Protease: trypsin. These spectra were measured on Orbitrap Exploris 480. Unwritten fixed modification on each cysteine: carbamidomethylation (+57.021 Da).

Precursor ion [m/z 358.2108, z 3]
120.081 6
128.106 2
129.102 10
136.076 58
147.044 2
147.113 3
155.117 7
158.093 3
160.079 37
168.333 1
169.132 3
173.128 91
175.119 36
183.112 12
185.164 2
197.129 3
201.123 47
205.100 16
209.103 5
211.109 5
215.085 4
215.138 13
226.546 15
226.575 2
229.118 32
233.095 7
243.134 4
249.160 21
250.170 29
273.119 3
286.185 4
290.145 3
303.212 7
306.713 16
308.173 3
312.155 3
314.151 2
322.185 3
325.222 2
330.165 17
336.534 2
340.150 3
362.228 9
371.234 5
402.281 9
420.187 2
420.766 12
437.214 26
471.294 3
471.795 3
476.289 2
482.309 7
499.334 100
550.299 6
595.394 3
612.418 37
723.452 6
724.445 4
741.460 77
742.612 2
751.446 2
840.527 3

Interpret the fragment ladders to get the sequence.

The precursor at m/z 358.2108, charge 3+, has a neutral mass of 1071.611 Da.

Series: y; read from: C-terminus; start: water plus a proton (19.018):
y1 175.119: +156.101 = R
y2 303.212: +128.093 = K
y3 402.281: +99.069 = V
y4 499.334: +97.053 = P
y5 612.418: +113.084 = L/I
y6 741.460: +129.042 = E
y7 840.527: +99.067 = V
Mass difference, last y ion to MH+: 232.09 = a gap, perhaps M + T

That gives [232.09 Da]VELPVKR; these steps do not settle the rest. Mass does not tell L from I, so L stands for either.

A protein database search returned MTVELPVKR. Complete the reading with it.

Gap 232.09 -> MT (232.088)
The whole peptide comes to 1071.611 Da, against 1071.611 measured.

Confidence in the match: confident, 99%
Fragment assignments: 158.093 y1-NH3, 169.132 internal PV-CO, 173.128 internal TV-CO, 175.119 y1, 183.112 internal TV-H2O, 197.129 internal PV, 201.123 internal TV, 205.100 a2, 211.109 internal VE-H2O, 215.085 b2-H2O, 215.138 internal EL-CO, 229.118 internal VE, 233.095 b2, 243.134 internal EL, 250.170 y4++, 286.185 y2-NH3, 303.212 y2, 306.713 y5++, 312.155 internal TVE-H2O, 314.151 b3-H2O, 325.222 internal PVK, 330.165 internal TVE, 362.228 y6-H2O++, 371.234 y6++, 402.281 y3, 420.766 y7++, 471.294 y8++, 471.795 y8++ isotope, 482.309 y4-NH3, 499.334 y4, 595.394 y5-NH3, 612.418 y5, 723.452 y6-H2O, 741.460 y6, 840.527 y7